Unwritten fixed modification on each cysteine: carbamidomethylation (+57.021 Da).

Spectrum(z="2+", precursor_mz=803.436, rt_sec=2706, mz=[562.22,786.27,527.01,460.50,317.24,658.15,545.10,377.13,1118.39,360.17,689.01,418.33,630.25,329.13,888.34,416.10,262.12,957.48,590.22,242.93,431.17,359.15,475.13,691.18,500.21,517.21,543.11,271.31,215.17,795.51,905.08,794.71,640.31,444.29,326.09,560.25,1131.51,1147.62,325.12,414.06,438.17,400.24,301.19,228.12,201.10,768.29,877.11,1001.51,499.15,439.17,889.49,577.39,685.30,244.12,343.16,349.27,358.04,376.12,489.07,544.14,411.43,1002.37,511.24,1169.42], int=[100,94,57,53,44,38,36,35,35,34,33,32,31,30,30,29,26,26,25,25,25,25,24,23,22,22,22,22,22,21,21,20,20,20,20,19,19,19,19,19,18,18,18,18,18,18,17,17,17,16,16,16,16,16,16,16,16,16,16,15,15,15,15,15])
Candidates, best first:
1. GYRVELGEIETALR, 0.90
Modified residues: none
Chemical formula: C70H116N20O23
Theoretical neutral mass: 1604.8522 Da
Assignments: [(349.27, "a3+"), (359.15, "y3+ or b3-H2O+"), (360.17, "b3-NH3+"), (377.13, "b3+"), (460.50, "y4+"), (577.39, "a5+"), (685.30, "y6-NH3+"), (888.34, "y8+"), (889.49, "y8+ 13C"), (1001.51, "y9+")]

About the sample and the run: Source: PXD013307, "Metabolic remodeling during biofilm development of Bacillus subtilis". In terms of species, the sample is from Bacillus subtilis subsp. subtilis NCIB 3610 = ATCC 6051 = DSM 10. Conditions of this sample: strain: NCIB 3610; material: pellicle biofilm cells; time: 32 h. Proteins were digested with trypsin. Ions fragmented via HCD. Fragment masses are of low resolution, good to about 0.5 m/z.